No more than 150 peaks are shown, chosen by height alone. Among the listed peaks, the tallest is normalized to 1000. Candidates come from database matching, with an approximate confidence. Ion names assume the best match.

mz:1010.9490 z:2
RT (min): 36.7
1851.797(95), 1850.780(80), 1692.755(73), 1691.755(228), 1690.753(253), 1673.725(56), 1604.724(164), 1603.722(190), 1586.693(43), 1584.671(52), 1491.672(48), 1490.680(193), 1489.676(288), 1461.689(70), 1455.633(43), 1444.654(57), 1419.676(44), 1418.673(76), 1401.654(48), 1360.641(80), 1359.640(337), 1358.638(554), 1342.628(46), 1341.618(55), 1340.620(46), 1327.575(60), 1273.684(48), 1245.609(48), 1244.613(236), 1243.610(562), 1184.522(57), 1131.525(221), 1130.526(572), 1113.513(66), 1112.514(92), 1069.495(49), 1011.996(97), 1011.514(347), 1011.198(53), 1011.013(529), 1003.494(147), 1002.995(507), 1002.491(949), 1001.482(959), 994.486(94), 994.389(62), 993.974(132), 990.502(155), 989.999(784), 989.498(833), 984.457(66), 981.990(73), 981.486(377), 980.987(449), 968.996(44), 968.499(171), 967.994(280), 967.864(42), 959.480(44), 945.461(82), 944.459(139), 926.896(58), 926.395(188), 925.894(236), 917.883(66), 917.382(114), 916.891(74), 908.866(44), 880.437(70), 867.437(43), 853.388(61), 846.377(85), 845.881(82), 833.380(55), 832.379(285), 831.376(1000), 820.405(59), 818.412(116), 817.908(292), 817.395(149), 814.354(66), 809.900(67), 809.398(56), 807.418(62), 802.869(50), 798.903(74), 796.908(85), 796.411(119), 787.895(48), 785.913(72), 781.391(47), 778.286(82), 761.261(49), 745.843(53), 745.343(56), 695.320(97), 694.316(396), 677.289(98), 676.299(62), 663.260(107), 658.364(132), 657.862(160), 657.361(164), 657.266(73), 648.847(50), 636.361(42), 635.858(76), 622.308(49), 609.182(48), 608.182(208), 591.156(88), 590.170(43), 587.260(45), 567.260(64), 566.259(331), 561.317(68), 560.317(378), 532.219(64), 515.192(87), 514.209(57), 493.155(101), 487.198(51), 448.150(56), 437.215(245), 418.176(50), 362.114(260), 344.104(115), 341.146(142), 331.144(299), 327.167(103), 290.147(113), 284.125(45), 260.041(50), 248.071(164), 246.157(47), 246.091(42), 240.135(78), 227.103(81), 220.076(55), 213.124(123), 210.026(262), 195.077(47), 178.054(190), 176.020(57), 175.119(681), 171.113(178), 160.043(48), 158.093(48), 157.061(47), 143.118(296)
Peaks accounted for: 175.119 -> y1+ | 290.147 -> y2+ | 437.215 -> y3+ | 566.259 -> y4+ | 694.316 -> y5+ | 831.376 -> y6+ | 944.459 -> y7+ | 1001.482 -> y8+ | 1130.526 -> y9+ | 1243.610 -> y10+ | 622.308 -> y10++ | 1358.638 -> y11+ | 1489.676 -> y12+ | 745.343 -> y12++ | 1603.722 -> y13+ | 1690.753 -> y14+ | 845.881 -> y14++ | 1850.780 -> y15+ | 925.894 -> y15++ | 171.113 -> b2+ | 331.144 -> b3+ | 418.176 -> b4+ | 532.219 -> b5+ | 663.260 -> b6+ | 778.286 -> b7+ | 1327.575 -> b12+ | 1455.633 -> b13+ | 1584.671 -> b14+ | 158.093 -> y1-NH3+ | 677.289 -> y5-NH3+ | 814.354 -> y6-NH3+ | 984.457 -> y8-NH3+ | 1112.514 -> y9-H2O+ | 1340.620 -> y11-H2O+ | 1341.618 -> y11-NH3+ | 1586.693 -> y13-NH3+ | 1673.725 -> y14-NH3+ | 916.891 -> y15-H2O++ | 917.382 -> y15-NH3++ | 514.209 -> b5-H2O+ | 515.192 -> b5-NH3+ | 761.261 -> b7-NH3+ | 143.118 -> a2+ | 220.076 -> int. C(cam)S-CO | 246.091 -> int. NM | 248.071 -> int. C(cam)S | 344.104 -> int. C(cam)SN-H2O | 362.114 -> int. C(cam)SN | 448.150 -> int. SNMD | 493.155 -> int. C(cam)SNM | 567.260 -> y4+ 13C | 695.320 -> y5+ 13C | 745.843 -> y12++ 13C | 832.379 -> y6+ 13C | 833.380 -> y6+ 13C2 | 846.377 -> y14++ 13C | 917.883 -> y15-NH3++ 13C | 926.395 -> y15++ 13C | 926.896 -> y15++ 13C2 | 945.461 -> y7+ 13C | 1002.491 -> y8+ 13C | 1003.494 -> y8+ 13C2 | 1113.513 -> y9-H2O+ 13C | 1131.525 -> y9+ 13C | 1244.613 -> y10+ 13C | 1245.609 -> y10+ 13C2 | 1342.628 -> y11-NH3+ 13C | 1359.640 -> y11+ 13C | 1360.641 -> y11+ 13C2 | 1490.680 -> y12+ 13C | 1491.672 -> y12+ 13C2 | 1604.724 -> y13+ 13C | 1691.755 -> y14+ 13C | 1692.755 -> y14+ 13C2 | 1851.797 -> y15+ 13C
Potential peptides:
1) AVC(cam)SNMDLEGIHQEFDR | 99%
PTMs: carbamidomethylation on C3 | Elemental formula: C83H129N25O30S2 | Matched intensity: 58% | Protein: Putative Ferredoxin-NADP(+) reductase (NITINOP_2791, A0A0S4KTH1) | Residues: 194-210 | Organism: Candidatus Nitrospira | Order not shown by the fragments: A1-V2

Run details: The sample comes from Candidatus Nitrospira inopinata. Digestion enzyme: trypsin. Tandem mass spectra were obtained on Q Exactive HF by means of HCD fragmentation.